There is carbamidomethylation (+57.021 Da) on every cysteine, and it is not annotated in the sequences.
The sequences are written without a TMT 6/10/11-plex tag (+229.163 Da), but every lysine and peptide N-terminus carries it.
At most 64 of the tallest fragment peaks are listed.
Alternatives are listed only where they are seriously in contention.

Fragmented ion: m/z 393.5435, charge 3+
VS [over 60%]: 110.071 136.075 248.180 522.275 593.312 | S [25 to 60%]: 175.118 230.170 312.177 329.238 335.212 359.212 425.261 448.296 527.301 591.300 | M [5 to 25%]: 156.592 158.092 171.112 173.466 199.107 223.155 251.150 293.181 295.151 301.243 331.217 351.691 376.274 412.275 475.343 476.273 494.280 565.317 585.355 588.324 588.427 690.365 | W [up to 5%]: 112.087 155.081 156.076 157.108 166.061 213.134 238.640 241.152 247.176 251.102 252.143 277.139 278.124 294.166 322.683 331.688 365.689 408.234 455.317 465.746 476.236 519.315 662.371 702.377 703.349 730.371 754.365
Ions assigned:
- Imm-H, 110.071
- Imm-Y, 136.075
- b(3)-CH4SO, 527.301
- y(2), 312.177
- y(1), 175.118
- b(1), 329.238
- y(3), 425.261
- b(3), 591.300
- cleaved tag, 230.170
- a(1), 301.243
- b(2), 476.273
- b(4)-CH4SO, 690.365
- y(2)-NH3, 295.151
- y(4), 588.324
- b(2)-CH4SO, 412.275
- y(2)^2, 156.592
- y(1)-NH3, 158.092
- y(5), 703.349
- y(3)-NH3, 408.234
- y(2)-H2O, 294.166
- b(4), 754.365
- Imm-R-NH3, 112.087
- y(3)^2, 213.134
- y(1)-H2O, 157.108
Sequence: VM(ox)DYIHR
Match confidence: very high, 99%
PTMs: oxidation on M2
Chemical formula: C49[13C]4H84N13[15N]O14S
Intensity explained: 48%
Bonds covered: 6 of 6
Measured neutral mass: 1177.609 Da
Order taken from the database: none

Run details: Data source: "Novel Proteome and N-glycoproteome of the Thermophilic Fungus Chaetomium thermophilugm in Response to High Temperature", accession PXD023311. Sample from Thermochaetoides thermophila. Sample conditions: strain: CGMCC 3.17990; material: mycelium; medium: CCM medium; time: 3 days growth; temperature: 30, 50 and 55 °C mixed in one TMT set; fraction: 4. Protease for the digest: trypsin. Fragmentation: HCD; instrument: Q Exactive Plus.